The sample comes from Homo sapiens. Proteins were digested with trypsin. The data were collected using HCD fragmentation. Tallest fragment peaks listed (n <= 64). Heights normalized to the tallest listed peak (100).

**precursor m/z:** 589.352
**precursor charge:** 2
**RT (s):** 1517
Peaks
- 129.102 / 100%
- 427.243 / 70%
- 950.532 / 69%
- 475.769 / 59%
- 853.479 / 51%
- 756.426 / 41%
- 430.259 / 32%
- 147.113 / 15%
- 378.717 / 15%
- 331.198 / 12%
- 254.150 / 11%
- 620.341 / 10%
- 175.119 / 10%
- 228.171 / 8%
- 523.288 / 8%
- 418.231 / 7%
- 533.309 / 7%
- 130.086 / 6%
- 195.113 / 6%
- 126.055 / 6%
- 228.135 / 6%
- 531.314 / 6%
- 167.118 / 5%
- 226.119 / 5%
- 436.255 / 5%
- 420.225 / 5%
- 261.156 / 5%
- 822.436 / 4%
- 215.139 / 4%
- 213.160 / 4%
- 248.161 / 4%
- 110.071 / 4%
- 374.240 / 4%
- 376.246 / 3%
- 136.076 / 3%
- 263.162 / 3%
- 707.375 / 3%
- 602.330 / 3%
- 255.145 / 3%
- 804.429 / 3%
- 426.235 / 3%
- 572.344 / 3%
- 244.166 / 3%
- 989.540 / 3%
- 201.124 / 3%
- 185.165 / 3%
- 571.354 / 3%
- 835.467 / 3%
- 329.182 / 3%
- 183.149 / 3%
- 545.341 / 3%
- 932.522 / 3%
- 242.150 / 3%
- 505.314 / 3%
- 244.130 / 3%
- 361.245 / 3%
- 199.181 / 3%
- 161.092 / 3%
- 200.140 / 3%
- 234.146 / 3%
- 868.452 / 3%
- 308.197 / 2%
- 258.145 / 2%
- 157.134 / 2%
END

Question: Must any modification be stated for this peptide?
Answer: No, nothing to report.

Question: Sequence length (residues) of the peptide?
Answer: It has 11 residues.

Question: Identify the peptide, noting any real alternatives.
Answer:
  VKPPPQISPSK | high

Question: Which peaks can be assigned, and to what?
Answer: 129.102 y_1-H2O+ | 130.086 y_1-NH3+ | 147.113 y_1+ | 167.118 int. PP-CO | 195.113 int. PP | 201.124 int. IS | 226.119 int. PQ | 228.171 b_2+ | 234.146 y_2+ | 242.150 int. QI | 308.197 b_3-NH3+ | 329.182 int. QIS | 331.198 y_3+ | 378.717 y_7++ | 418.231 y_4+ | 420.225 int. PPPQ | 426.235 int. PQIS | 427.243 y_8++ | 436.255 int. PPQI | 475.769 y_9++ | 523.288 int. PPQIS | 531.314 y_5+ | 533.309 int. PPPQI | 620.341 int. PPPQIS | 756.426 y_7+ | 835.467 y_8-H2O+ | 853.479 y_8+ | 932.522 y_9-H2O+ | 950.532 y_9+

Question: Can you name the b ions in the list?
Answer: b2.